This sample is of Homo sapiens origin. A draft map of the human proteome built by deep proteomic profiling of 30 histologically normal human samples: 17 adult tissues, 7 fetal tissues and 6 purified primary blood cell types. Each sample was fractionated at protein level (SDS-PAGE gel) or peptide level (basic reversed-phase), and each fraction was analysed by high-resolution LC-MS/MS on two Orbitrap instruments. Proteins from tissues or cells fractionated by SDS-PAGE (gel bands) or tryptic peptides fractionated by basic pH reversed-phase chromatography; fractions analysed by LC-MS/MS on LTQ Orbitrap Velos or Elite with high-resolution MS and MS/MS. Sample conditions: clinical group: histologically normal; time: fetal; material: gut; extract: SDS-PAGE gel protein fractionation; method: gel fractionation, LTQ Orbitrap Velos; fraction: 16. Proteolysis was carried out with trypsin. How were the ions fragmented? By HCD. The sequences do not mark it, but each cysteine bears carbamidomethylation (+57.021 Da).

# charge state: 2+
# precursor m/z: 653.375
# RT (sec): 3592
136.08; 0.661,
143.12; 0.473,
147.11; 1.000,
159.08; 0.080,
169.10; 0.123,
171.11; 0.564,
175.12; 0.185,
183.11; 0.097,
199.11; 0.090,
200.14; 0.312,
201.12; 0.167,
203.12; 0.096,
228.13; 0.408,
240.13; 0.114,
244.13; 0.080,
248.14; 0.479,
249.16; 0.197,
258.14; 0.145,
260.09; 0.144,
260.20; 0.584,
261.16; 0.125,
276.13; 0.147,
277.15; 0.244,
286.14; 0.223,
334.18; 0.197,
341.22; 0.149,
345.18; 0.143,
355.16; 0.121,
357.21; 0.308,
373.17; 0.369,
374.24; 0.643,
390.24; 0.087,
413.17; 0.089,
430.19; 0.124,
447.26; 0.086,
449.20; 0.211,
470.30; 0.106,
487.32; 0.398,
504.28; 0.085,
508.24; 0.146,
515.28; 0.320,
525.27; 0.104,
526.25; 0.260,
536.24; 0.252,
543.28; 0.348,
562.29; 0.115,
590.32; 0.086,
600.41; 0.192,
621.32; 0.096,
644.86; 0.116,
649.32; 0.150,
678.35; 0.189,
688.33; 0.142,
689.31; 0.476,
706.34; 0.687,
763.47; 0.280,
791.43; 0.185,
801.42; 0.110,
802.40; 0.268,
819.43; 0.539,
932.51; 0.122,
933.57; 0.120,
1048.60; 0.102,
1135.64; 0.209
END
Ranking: {"(ac)-KSDGIYIINLK": "99%"}
Modified residues: acetylation on the N-terminus
Molecular formula: C60H100N14O18
Monoisotopic mass: 1304.7340 Da
Share of listed intensity explained: 84%
Bond coverage: 10 of 10
Precursor neutral mass: 1304.735 Da
Ion assignments: 136.08 [immonium Y] | 143.12 [a1] | 147.11 [y1] | 171.11 [b1] | 200.14 [internal-IN-CO] | 228.13 [internal-IN] | 240.13 [b2-H2O] | 249.16 [internal-IY-CO] | 258.14 [b2] | 260.09 [internal-SDG] | 260.20 [y2] | 277.15 [internal-IY] | 286.14 [internal-DGI] | 334.18 [internal-GIY] | 341.22 [internal-IIN] | 345.18 [a3] | 355.16 [b3-H2O] | 357.21 [y3-NH3] | 373.17 [b3] | 374.24 [y3] | 390.24 [internal-IYI] | 413.17 [b4-NH3] | 430.19 [b4] | 447.26 [internal-GIYI] | 449.20 [internal-DGIY] | 470.30 [y4-NH3] | 487.32 [y4] | 504.28 [internal-YIIN] | 515.28 [a5] | 525.27 [b5-H2O] | 526.25 [b5-NH3] | 543.28 [b5] | 600.41 [y5] | 644.86 [p-NH3²⁺] | 678.35 [a6] | 688.33 [b6-H2O] | 689.31 [b6-NH3] | 706.34 [b6] | 763.47 [y6] | 791.43 [a7] | 801.42 [b7-H2O] | 802.40 [b7-NH3] | 819.43 [b7] | 932.51 [b8] | 933.57 [y8] | 1048.60 [y9] | 1135.64 [y10]